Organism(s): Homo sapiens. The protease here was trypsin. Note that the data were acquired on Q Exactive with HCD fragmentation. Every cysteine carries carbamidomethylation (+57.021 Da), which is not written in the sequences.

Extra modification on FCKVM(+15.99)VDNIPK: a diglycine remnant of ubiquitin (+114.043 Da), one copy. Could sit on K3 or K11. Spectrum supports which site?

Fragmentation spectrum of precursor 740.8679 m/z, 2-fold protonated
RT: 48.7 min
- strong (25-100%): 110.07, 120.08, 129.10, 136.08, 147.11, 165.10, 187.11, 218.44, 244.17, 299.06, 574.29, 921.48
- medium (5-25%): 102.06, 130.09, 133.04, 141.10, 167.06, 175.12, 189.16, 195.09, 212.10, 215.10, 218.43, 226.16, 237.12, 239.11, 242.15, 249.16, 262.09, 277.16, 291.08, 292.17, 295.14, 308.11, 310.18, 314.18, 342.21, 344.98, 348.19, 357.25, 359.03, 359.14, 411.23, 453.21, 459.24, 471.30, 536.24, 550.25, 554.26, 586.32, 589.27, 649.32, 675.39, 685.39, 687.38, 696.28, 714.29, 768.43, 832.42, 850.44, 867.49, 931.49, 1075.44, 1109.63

The site is K3, and the peptide is written FCK(+114.04)VM(+15.99)VDNIPK. Localization to K3 is in line with y1 at 147.11, y2 at 244.17 and y7 at 832.42; localization to K11 is not.

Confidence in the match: 0.99
Peaks accounted for: imm. F (120.08), y1-H2O (129.10), y1-NH3 (130.09), imm. C(cam) (133.04), y1 (147.11), y2-H2O (226.16), y2 (244.17), b2 (308.11), y3 (357.25), y4 (471.30), b3 (550.25), y5 (586.32), b4 (649.32), y6 (685.39), y7-CH4SO (768.43), y7 (832.42), y8-CH4SO (867.49), y8 (931.49), y9-CH4SO (1109.63)